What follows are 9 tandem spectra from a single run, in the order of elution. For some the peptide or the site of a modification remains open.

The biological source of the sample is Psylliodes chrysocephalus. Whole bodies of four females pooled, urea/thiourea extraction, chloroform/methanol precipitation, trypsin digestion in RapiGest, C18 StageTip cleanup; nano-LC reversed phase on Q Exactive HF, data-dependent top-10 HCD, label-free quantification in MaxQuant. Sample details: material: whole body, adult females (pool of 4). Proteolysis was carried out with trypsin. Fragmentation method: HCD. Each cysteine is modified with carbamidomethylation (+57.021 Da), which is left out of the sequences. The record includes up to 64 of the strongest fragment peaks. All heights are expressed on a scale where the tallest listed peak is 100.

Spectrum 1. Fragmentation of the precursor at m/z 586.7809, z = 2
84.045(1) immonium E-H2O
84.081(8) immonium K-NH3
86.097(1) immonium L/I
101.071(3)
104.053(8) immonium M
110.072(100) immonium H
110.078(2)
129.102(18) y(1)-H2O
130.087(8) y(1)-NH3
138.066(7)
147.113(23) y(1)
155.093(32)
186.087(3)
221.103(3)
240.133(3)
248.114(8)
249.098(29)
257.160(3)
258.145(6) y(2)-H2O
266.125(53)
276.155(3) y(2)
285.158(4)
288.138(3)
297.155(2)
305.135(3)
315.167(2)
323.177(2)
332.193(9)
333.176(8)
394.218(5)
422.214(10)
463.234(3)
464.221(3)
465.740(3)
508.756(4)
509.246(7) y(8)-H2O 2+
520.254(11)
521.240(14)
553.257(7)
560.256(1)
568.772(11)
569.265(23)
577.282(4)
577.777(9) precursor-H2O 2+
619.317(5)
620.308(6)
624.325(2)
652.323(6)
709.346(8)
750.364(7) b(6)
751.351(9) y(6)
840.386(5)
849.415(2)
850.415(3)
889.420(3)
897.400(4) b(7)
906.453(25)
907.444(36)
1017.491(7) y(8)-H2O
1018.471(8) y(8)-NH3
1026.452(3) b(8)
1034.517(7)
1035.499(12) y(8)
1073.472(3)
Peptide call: HFHITNM[+15.9949]EK, low, 55%
Measured neutral mass: 1171.547 Da

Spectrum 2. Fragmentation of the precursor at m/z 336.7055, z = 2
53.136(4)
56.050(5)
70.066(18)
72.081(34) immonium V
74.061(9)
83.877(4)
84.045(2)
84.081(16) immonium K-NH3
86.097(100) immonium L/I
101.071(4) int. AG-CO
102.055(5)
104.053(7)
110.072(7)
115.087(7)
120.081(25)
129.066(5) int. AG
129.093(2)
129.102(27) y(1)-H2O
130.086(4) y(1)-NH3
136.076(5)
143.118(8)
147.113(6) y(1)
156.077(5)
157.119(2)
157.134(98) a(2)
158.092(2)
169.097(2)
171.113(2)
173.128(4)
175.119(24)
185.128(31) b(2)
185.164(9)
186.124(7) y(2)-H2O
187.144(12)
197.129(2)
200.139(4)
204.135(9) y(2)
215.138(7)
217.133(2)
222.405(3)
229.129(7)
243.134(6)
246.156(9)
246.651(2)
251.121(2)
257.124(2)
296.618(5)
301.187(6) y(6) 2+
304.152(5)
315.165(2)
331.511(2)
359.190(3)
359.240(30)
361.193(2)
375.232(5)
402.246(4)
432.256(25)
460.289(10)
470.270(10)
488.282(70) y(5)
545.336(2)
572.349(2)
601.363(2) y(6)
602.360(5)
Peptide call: AIVNAGK, very low, 25%
Measured neutral mass: 671.396 Da

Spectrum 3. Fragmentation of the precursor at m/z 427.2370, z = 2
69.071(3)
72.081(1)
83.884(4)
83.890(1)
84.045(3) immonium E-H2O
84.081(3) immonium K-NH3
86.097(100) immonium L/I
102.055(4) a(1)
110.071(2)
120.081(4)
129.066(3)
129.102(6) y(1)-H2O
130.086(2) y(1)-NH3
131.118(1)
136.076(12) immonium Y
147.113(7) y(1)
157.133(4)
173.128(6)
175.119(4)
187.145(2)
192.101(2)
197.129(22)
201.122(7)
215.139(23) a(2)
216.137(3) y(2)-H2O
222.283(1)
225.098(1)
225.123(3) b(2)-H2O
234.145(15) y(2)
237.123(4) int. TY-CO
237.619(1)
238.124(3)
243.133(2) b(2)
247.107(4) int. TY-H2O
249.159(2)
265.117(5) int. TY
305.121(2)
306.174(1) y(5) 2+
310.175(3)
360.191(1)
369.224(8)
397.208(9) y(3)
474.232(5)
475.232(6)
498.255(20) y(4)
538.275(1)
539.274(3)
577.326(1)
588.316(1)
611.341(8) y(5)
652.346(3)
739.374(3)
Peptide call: EIITYSK, high, 85%
Measured neutral mass: 852.459 Da

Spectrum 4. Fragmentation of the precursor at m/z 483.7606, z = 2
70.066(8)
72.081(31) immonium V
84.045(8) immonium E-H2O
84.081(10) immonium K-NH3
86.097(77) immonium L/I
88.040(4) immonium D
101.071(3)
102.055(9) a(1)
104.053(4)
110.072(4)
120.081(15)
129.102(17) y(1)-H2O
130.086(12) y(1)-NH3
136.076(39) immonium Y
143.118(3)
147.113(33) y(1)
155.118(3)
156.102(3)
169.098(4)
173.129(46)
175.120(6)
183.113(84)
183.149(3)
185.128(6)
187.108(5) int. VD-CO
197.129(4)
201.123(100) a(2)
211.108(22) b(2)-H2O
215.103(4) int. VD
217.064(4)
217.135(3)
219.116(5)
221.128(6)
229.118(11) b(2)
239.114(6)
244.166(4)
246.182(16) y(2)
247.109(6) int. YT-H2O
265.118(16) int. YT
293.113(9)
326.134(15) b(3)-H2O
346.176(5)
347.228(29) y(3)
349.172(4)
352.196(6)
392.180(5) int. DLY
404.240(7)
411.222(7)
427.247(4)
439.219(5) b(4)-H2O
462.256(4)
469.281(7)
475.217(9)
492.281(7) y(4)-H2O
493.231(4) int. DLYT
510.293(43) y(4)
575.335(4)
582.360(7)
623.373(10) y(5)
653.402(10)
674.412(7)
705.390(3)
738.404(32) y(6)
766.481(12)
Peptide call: EVDLYTVK, high, 95%
Measured neutral mass: 965.507 Da

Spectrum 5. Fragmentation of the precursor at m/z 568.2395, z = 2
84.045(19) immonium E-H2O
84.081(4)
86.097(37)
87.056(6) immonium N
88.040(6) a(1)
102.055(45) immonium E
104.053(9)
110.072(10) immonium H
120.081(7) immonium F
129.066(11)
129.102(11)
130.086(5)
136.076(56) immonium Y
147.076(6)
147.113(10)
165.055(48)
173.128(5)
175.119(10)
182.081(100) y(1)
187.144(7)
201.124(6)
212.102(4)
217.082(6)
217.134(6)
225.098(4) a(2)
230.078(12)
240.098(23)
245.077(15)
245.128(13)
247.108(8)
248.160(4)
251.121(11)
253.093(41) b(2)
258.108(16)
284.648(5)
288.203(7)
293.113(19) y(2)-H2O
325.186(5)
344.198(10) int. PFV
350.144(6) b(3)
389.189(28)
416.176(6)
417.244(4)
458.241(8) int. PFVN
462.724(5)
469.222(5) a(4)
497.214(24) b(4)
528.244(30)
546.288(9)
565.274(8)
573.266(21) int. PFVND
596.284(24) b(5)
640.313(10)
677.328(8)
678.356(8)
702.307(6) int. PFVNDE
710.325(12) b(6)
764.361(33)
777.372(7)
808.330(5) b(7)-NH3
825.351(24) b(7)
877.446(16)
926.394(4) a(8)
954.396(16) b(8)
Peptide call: DHPFVNDEY, high, 95%
Measured neutral mass: 1134.464 Da

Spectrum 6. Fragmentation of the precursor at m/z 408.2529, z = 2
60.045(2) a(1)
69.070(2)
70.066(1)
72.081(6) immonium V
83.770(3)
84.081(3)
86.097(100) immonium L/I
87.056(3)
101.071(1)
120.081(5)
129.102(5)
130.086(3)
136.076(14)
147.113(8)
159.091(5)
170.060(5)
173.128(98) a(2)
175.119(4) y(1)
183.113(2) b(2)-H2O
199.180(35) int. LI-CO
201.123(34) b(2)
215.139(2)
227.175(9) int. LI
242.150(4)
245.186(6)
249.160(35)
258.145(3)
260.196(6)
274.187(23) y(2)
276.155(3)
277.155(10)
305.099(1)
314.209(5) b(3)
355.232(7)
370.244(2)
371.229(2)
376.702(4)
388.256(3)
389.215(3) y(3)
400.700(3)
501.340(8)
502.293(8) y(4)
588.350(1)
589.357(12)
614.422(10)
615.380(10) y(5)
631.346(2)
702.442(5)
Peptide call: SLILDVR, moderate, 65%
Measured neutral mass: 814.491 Da

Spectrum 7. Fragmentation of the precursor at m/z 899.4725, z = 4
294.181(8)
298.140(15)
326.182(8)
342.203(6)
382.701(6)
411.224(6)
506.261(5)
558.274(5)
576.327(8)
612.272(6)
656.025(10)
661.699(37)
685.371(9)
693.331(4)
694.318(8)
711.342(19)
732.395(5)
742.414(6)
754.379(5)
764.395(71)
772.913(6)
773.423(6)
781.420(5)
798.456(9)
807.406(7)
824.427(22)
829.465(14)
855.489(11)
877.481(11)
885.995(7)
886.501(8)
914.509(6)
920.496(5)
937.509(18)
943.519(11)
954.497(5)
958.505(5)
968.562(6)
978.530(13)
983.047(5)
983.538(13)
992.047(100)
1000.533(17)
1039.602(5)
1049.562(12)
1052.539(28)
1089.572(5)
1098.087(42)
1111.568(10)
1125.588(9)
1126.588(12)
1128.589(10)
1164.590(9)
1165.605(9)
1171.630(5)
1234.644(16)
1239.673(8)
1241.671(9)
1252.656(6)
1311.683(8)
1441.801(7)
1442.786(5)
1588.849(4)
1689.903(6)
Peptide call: unknown
Measured neutral mass: 3593.861 Da

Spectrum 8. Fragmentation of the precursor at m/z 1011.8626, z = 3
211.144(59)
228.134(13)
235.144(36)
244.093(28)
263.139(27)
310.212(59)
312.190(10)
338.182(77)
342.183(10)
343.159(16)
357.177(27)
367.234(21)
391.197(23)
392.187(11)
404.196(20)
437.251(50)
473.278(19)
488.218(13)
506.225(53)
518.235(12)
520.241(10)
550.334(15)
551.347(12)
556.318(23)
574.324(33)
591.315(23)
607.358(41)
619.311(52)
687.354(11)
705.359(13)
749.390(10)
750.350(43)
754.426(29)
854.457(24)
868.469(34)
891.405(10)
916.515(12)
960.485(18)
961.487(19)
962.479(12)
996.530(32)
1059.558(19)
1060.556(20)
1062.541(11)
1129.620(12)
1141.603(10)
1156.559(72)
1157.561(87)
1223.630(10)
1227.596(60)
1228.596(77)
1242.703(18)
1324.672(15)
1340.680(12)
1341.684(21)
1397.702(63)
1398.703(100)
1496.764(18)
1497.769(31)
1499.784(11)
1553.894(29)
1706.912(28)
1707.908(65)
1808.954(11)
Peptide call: unknown
Measured neutral mass: 3032.566 Da

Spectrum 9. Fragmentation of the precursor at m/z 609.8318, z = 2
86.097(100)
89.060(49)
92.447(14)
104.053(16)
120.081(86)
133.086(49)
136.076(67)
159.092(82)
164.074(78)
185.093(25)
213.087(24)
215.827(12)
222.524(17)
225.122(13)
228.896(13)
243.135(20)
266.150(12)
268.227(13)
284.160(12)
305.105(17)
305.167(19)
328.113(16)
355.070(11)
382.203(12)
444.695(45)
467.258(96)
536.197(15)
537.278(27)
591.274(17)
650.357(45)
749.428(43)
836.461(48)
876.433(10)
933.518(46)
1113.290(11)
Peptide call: unidentified
Measured neutral mass: 1217.649 Da